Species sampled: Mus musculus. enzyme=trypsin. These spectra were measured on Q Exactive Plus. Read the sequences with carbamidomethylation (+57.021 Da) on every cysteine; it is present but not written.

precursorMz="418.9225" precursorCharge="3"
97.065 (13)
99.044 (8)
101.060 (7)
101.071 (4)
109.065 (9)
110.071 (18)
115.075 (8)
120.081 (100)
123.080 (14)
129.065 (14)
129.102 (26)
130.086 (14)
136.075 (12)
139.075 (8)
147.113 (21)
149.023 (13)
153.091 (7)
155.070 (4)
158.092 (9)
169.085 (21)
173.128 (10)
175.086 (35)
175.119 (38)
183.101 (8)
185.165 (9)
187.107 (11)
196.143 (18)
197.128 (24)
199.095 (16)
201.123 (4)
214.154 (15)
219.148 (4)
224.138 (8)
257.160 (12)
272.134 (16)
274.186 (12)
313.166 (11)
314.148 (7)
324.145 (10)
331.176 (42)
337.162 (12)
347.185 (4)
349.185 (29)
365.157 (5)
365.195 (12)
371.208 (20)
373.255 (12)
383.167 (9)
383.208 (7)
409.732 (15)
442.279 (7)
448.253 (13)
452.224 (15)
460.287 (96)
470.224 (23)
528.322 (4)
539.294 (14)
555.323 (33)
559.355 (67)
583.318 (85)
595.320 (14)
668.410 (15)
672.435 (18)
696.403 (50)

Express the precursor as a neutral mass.
1253.746 Da, obtained as 3 × (m/z − 1.00728).

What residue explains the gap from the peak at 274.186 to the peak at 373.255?
The step is 99.069; valine (V) has residue mass 99.068 and matches it.

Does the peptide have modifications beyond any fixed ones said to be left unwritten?
No modification to report.

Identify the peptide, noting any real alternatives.
RDPTLLVSVVR (99%)

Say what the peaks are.
y4 = 460.29, b5 = 583.32, y5 = 559.36, b6 = 696.40, y1 = 175.12, a5 = 555.32, y6 = 672.44, b2 = 272.13, a6 = 668.41, b4-H2O = 452.22, y3 = 373.26, y2-NH3 = 257.16, y2 = 274.19, y1-NH3 = 158.09, y4-H2O = 442.28